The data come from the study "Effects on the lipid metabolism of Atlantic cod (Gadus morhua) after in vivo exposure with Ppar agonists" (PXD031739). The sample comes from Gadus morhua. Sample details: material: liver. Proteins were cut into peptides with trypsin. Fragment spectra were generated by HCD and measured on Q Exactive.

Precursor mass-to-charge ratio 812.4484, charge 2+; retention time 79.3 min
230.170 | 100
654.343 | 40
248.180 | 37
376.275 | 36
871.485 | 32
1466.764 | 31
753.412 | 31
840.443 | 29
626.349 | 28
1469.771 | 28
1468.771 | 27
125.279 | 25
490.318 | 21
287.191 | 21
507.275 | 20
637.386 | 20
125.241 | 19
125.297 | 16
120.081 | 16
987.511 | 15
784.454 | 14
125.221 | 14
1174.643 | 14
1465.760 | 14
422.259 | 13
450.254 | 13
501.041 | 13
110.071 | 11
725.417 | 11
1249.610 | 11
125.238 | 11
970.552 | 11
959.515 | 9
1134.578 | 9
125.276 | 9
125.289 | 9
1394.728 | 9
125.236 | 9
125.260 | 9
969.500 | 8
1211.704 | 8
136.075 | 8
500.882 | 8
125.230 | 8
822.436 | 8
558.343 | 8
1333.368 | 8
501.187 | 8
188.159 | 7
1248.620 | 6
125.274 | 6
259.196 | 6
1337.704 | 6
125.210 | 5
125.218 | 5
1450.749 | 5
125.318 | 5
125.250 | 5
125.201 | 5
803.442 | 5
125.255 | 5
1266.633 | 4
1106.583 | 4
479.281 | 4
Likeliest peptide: [TMT6plex]-GYGFVSFFNK[TMT6plex]
Estimated confidence: 0.99
Modified residues: a TMT 6/10/11-plex tag on the N-terminus and a TMT 6/10/11-plex tag on K10; Molecular formula: C74[13C]8H116N14[15N]2O18; Calculated mass: 1622.8863 Da; Precursor error: -2.5 ppm; Explained intensity: 58%; Measured neutral mass: 1622.882 Da
Peak annotations:
230.170 | 100 (cleaved tag)
654.343 | 40 (b4)
248.180 | 37 (n/a)
376.275 | 36 (y1)
871.485 | 32 (y5)
1466.764 | 31 (n/a)
753.412 | 31 (b5)
840.443 | 29 (b6)
626.349 | 28 (a4)
1469.771 | 28 (n/a)
1468.771 | 27 (n/a)
125.279 | 25 (n/a)
490.318 | 21 (y2)
287.191 | 21 (b1)
507.275 | 20 (b3)
637.386 | 20 (y3)
125.241 | 19 (n/a)
125.297 | 16 (n/a)
120.081 | 16 (imm F)
987.511 | 15 (b7)
784.454 | 14 (y4)
125.221 | 14 (n/a)
1174.643 | 14 (y8)
1465.760 | 14 (n/a)
422.259 | 13 (a2)
450.254 | 13 (b2)
501.041 | 13 (n/a)
110.071 | 11 (n/a)
725.417 | 11 (a5)
1249.610 | 11 (n/a)
125.238 | 11 (n/a)
970.552 | 11 (y6)
959.515 | 9 (a7)
1134.578 | 9 (b8)
125.276 | 9 (n/a)
125.289 | 9 (n/a)
1394.728 | 9 (n/a)
125.236 | 9 (n/a)
125.260 | 9 (n/a)
969.500 | 8 (b7-H2O)
1211.704 | 8 (n/a)
136.075 | 8 (imm Y)
500.882 | 8 (n/a)
125.230 | 8 (n/a)
822.436 | 8 (b6-H2O)
558.343 | 8 (n/a)
1333.368 | 8 (n/a)
501.187 | 8 (n/a)
188.159 | 7 (n/a)
1248.620 | 6 (b9)
125.274 | 6 (n/a)
259.196 | 6 (a1)
1337.704 | 6 (y9)
125.210 | 5 (n/a)
125.218 | 5 (n/a)
1450.749 | 5 (n/a)
125.318 | 5 (n/a)
125.250 | 5 (n/a)
125.201 | 5 (n/a)
803.442 | 5 (prec-H2O++)
125.255 | 5 (n/a)
1266.633 | 4 (n/a)
1106.583 | 4 (a8)
479.281 | 4 (a3)